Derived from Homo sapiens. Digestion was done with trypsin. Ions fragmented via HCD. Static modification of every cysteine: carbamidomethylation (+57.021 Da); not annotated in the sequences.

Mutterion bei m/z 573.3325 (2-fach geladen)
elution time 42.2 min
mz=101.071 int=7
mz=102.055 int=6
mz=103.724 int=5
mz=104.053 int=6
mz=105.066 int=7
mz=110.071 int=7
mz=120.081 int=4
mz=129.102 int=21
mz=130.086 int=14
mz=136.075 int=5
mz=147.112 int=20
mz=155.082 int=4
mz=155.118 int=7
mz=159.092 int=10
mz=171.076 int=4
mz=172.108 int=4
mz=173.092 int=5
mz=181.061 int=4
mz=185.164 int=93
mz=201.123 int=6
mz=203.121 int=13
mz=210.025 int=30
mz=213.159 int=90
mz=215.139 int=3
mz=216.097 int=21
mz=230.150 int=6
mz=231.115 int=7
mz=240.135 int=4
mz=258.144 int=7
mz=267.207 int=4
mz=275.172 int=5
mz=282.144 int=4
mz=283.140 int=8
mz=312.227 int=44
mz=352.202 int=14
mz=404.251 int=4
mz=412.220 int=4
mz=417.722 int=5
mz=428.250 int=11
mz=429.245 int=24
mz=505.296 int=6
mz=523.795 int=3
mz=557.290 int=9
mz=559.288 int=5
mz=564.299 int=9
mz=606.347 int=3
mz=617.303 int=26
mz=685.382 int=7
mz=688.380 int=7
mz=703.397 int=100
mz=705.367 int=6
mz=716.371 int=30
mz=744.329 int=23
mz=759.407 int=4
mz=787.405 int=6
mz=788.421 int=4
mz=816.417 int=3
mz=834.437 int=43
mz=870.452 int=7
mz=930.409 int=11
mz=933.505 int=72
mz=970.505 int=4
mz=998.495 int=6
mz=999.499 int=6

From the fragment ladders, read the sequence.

The precursor's neutral mass is 1144.650 Da, given m/z 573.3325 and charge 2+.

y series, reading in from the C-terminus, initial value water plus a proton (19.018):
y1 147.112: +128.094 = K
y3 404.251: +257.139 = a gap that fits E + K, or R + T (order open)
y4 505.296: +101.045 = T
y5 606.347: +101.051 = T
y6 703.397: +97.050 = P
y7 834.437: +131.040 = M
y8 933.505: +99.068 = V
Between the last y ion and the whole peptide (MH+): 212.15 = a gap that fits L/I + V (order open)

Starting from a proton (1.007), the b series reads from the N-terminus:
b2 213.159: +212.152 = a gap that fits L/I + V (order open)
b3 312.227: +99.068 = V

Result: <gap 212.152>VMPTT<gap 257.139>K, incomplete where a mass is shown.

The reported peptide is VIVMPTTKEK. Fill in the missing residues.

212.152 Da is VI, whose residues add up to 212.152.
257.139 Da is KE, whose residues add up to 257.138.
Peptide mass: 1144.653 Da (calculated).

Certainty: 0.99
Annotation: y1 = 147.112 | y3 = 404.251 | y4 = 505.296 | y5 = 606.347 | y6 = 703.397 | y6++ = 352.202 | y7 = 834.437 | y7++ = 417.722 | y8 = 933.505 | y9++ = 523.795 | b2 = 213.159 | b3 = 312.227 | y1-H2O = 129.102 | y1-NH3 = 130.086 | y2-H2O = 258.144 | y6-H2O = 685.382 | a2 = 185.164 | int(VM-CO) = 203.121 | int(TK) = 230.150 | int(VM) = 231.115 | int(PTTK) = 428.250 | int(PTTKE) = 557.290 | imm(E) = 102.055 | imm(M) = 104.053